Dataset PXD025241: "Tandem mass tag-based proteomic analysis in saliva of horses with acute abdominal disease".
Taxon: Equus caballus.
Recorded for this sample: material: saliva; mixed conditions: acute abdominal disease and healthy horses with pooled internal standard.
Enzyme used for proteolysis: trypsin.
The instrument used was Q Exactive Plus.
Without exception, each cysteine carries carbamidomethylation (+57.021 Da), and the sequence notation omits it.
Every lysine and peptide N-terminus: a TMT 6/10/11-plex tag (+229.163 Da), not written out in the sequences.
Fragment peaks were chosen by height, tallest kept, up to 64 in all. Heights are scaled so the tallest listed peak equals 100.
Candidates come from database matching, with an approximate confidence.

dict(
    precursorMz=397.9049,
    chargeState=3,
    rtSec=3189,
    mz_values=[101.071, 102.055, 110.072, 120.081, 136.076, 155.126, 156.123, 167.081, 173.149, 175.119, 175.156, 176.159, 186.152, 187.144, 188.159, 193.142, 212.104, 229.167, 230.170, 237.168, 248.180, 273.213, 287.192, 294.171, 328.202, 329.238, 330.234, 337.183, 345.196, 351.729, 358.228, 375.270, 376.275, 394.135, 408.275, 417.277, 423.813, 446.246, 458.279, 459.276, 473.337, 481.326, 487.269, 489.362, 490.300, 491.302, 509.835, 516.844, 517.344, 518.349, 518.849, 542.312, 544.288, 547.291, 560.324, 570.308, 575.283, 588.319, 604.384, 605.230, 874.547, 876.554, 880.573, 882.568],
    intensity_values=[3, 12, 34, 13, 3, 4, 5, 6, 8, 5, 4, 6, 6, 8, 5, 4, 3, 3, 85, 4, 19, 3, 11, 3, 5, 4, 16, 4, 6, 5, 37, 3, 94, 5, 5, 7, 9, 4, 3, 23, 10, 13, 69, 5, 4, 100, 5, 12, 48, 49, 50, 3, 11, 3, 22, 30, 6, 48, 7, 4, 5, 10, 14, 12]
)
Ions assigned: 376.28 (y1), 491.30 (y2), 604.38 (y3), 287.19 (b1), 358.23 (b2), 487.27 (b3), 588.32 (b4), 570.31 (b4-18), 330.23 (a2), 459.28 (a3), 560.32 (a4), 102.06 (immonium E), 230.17 (intact tag)
Best hit: GAETIDK
Est. probability: 99%
Modifications: only the fixed ones
Backbone bonds with an ion: 6 of 6
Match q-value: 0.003
Precursor neutral mass: 1190.693 Da